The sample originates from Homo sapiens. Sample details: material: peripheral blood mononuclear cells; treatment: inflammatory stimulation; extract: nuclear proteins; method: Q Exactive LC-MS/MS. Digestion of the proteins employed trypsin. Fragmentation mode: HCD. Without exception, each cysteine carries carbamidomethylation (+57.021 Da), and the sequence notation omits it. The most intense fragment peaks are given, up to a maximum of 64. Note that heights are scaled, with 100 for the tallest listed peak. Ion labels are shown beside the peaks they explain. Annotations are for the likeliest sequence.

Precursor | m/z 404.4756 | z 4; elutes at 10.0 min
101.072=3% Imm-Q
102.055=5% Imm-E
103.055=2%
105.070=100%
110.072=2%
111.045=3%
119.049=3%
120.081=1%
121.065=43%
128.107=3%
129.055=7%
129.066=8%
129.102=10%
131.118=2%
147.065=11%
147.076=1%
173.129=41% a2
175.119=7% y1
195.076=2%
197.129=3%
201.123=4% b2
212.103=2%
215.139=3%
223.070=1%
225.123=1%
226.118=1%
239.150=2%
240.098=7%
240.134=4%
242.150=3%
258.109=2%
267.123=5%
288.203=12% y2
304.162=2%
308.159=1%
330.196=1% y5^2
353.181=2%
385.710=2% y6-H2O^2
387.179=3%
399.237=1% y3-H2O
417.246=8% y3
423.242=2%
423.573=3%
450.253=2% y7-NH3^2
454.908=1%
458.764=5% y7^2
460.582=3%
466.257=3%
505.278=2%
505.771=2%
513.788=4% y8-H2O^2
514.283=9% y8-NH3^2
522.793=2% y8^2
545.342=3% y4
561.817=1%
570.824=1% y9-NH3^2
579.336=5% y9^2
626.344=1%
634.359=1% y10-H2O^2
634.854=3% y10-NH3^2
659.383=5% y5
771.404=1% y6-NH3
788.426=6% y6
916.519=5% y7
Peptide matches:
* SLEQLQKENKELR: high, 99%
Mods: none; Molecular formula: C68H119N21O24; Calculated mass: 1613.8737 Da; Precursor error: -0.2 ppm; Explained intensity: 35%; Bond coverage: 10 of 12; Species: Homo sapiens; Residues whose order the peaks leave open: S1-L2, E3-Q4